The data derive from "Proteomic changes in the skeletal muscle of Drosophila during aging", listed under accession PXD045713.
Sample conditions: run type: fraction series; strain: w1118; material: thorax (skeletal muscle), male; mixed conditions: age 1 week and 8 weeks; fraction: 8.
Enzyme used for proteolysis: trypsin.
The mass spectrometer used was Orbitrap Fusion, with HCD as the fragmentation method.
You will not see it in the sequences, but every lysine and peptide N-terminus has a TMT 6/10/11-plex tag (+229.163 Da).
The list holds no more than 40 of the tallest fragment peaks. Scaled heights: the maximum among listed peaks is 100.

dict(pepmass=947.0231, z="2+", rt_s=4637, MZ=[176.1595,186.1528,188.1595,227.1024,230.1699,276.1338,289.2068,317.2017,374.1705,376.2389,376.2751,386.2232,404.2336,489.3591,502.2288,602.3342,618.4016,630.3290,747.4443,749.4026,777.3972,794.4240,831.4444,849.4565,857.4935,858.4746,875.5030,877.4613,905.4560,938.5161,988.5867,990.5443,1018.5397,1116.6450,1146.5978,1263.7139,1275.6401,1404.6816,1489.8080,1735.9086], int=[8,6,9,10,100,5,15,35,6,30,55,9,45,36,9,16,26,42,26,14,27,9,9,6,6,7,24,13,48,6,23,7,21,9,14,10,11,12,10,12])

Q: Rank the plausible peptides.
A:
* SSPEFQLQEELK (almost certain, 99%)

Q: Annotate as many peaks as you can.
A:
227.1024 int. PE
230.1699 intact tag
276.1338 int. FQ
289.2068 a1
317.2017 b1
374.1705 int. PEF
376.2389 a2
376.2751 y1
386.2232 b2-18
404.2336 b2
489.3591 y2
502.2288 int. PEFQ
602.3342 a4
618.4016 y3
630.3290 b4
747.4443 y4
749.4026 a5
777.3972 b5
857.4935 y5-18
858.4746 y5-17
875.5030 y5
877.4613 a6
905.4560 b6
938.5161 parent-17^2+
988.5867 y6
990.5443 a7
1018.5397 b7
1116.6450 y7
1146.5978 b8
1263.7139 y8
1275.6401 b9
1404.6816 b10
1489.8080 y10

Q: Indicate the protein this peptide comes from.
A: Signal recognition particle subunit SRP68 (Srp68, Q9VSS2), residues 474 to 485.

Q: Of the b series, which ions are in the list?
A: b1, b2, b4, b5, b6, b7, b8, b9 and b10.